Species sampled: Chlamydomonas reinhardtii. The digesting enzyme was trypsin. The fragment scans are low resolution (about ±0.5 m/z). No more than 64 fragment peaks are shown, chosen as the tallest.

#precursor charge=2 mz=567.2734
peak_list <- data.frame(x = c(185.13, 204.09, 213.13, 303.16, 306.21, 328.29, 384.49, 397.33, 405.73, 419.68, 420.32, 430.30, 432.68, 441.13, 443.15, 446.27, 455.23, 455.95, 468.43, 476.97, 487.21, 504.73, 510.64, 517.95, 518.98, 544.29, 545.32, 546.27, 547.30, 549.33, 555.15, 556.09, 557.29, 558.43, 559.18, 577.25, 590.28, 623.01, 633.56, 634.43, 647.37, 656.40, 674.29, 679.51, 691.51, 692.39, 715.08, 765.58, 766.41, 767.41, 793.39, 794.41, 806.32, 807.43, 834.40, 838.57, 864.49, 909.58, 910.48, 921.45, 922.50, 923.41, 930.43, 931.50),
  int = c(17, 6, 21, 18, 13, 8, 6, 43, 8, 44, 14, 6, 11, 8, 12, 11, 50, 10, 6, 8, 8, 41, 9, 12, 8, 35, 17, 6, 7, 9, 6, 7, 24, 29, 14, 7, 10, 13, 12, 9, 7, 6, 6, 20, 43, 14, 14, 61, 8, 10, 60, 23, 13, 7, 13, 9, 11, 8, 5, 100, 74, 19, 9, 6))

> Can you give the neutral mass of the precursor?
With 1.00728 as the proton mass, (m/z − 1.00728) × 2 = 1132.532 Da.

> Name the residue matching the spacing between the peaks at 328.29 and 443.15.
Spacing 114.86 -> aspartate (D), residue mass 115.03.

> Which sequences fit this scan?
VLDDFGGPEGK
Confidence in the match: 99%

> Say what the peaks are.
185.13: a2
204.09: y2
213.13: b2
328.29: b3
430.30: y4
443.15: b4
487.21: y5
517.95: y10(2+)
544.29: y6
545.32: y6 13C
558.43: prec-18(2+)
590.28: b5
647.37: b6
674.29: y7-17
691.51: y7
692.39: y7 13C
806.32: y8
807.43: y8 13C
921.45: y9
922.50: y9 13C
930.43: b9
931.50: b9 13C

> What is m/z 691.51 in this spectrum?
Assignment for m/z 691.51: y7, i.e. the last 7 residues (FGGPEGK), charge 1+.

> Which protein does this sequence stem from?
SM/Sec1-family protein (CHLRE_11g467699v5, A0A2K3D7R4), residues 86 to 96.